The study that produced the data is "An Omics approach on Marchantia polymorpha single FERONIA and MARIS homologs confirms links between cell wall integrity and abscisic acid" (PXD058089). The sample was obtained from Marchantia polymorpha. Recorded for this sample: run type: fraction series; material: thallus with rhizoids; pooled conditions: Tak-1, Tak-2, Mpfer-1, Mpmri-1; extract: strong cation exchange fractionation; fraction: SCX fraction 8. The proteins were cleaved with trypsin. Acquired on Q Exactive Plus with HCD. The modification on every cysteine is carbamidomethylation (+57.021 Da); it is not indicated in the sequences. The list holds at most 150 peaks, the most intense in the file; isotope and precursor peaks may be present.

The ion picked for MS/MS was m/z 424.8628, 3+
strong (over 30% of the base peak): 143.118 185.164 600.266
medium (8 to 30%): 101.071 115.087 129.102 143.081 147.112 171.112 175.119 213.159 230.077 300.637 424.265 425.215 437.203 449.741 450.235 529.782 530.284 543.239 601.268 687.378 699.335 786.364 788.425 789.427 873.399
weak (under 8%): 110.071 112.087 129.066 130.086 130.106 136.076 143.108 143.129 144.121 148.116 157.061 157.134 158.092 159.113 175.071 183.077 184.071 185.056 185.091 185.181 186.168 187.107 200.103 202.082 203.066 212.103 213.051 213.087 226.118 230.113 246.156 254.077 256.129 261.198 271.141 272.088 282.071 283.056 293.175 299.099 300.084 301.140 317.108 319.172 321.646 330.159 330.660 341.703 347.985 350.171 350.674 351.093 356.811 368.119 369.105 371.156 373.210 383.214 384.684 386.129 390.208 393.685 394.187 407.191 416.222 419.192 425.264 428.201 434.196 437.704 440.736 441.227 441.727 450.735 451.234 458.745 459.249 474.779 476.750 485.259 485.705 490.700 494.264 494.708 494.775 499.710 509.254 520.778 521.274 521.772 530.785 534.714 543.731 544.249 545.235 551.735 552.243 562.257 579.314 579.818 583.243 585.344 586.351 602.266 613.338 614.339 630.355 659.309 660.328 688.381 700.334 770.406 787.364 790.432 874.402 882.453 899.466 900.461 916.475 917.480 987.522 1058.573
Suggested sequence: GINDSSVGCHAR 0.99
Mods: only the fixed ones | Molecular formula: C49H81N19O19S | Monoisotopic mass: 1271.5677 Da | Precursor mass error: -0.9 ppm | Matched intensity: 43% | Cleavages seen: 9 of 11 | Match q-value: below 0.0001 | Stretches of unproven order: G1-I2, N3-D4
Annotated peaks:
175.12 → y1
246.16 → y2
383.21 → y3
543.24 → y4
600.27 → y5
300.64 → y5 2+
699.34 → y6
350.17 → y6 2+
786.36 → y7
393.69 → y7 2+
873.40 → y8
437.20 → y8 2+
551.74 → y10 2+
171.11 → b2
158.09 → y1-NH3
583.24 → y5-NH3
384.68 → y7-H2O 2+
428.20 → y8-H2O 2+
485.71 → y9-H2O 2+
143.12 → a2
419.19 → parent-NH3 3+
157.06 → internal SS-H2O
159.11 → internal SV-CO
175.07 → internal SS
185.06 → internal DS-H2O
187.11 → internal SV
202.08 → internal ND-CO
203.07 → internal DS
230.08 → internal ND
299.10 → internal NDS-H2O
317.11 → internal NDS
110.07 → imm. H
112.09 → imm. R-NH3
144.12 → a2 isotope
301.14 → y5 2+ isotope
350.67 → y6 2+ isotope
394.19 → y7 2+ isotope
437.70 → y8 2+ isotope
601.27 → y5 isotope
602.27 → y5 2nd isotope
700.33 → y6 isotope
787.36 → y7 isotope
874.40 → y8 isotope
Likely interfering peptide: LVAAQTGTRPEK (3+, m/z 424.24): y1 147.11, b2 213.16, y3 373.21, y5 630.36, y6 687.38, y7 788.43, y9 987.52